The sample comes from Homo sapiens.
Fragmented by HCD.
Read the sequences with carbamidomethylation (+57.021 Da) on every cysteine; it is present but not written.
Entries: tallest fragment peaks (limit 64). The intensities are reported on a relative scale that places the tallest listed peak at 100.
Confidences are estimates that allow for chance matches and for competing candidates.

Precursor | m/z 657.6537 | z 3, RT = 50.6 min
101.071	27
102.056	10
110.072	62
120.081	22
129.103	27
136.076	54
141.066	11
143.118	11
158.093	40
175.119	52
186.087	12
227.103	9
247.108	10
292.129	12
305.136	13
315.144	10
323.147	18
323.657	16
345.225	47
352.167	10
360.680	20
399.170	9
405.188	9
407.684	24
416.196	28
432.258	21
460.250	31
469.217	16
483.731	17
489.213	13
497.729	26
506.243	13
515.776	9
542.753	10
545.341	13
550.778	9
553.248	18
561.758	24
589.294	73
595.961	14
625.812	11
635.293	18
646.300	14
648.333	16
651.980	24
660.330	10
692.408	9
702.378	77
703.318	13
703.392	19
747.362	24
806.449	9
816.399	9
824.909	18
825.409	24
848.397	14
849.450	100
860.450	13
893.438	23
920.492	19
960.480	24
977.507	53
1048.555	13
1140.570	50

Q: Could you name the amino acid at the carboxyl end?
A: It is arginine (R).

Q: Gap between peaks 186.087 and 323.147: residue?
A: The difference is 137.060, which corresponds to histidine (H), residue mass 137.059.

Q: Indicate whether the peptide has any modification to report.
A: No, there is none to report.

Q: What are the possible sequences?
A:
#1 NAHKDHQYQFLEDAVR, very high, 99%

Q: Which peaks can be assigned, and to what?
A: 849.450 -> y7; 702.378 -> y6; 589.294 -> y5; 110.072 -> H immonium; 136.076 -> Y immonium; 977.507 -> y8; 175.119 -> y1; 1140.570 -> y9; 345.225 -> y3; 158.093 -> a2; 460.250 -> y4; 416.196 -> b7++; 101.071 -> Q immonium; 497.729 -> b8++; 407.684 -> b7-NH3++; 561.758 -> b9++; 651.980 -> p-NH3+++; 960.480 -> y8-NH3; 825.409 -> y13++ 13C; 893.438 -> y14++; 120.081 -> F immonium; 824.909 -> y13++; 323.147 -> b3; 635.293 -> b10++; 553.248 -> b9-NH3++; 595.961 -> y14+++; 305.136 -> b3-H2O; 489.213 -> b8-NH3++; 186.087 -> b2; 292.129 -> int QY; 625.812 -> y10-H2O++; 102.056 -> E immonium; 352.167 -> b6++; 816.399 -> y13-NH3++